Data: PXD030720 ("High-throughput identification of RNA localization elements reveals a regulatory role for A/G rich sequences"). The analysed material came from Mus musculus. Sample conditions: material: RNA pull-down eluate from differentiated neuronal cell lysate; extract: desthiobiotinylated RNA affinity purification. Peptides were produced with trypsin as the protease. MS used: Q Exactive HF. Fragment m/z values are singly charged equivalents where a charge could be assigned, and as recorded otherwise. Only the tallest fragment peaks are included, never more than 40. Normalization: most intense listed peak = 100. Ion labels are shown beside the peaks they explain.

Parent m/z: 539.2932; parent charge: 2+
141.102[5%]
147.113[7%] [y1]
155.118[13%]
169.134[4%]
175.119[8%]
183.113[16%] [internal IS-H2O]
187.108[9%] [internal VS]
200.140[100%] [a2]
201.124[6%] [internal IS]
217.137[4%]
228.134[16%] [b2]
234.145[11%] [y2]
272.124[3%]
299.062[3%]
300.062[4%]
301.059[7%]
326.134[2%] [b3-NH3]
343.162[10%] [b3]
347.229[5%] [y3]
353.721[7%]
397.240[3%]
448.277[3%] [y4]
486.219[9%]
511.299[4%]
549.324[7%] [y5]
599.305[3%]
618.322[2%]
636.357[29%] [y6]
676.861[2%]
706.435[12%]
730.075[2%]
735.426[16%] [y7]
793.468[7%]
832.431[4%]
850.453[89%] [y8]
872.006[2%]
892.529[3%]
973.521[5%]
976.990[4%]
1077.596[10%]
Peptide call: NIDVSTTISK
Confidence: high, 99%
Mass error: +0.5 ppm
Explained intensity: 72%
Cleavages seen: 8 of 9
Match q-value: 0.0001
Protein: Condensin complex subunit 2 (Ncaph, Q8C156)
Neutral mass: 1076.572 Da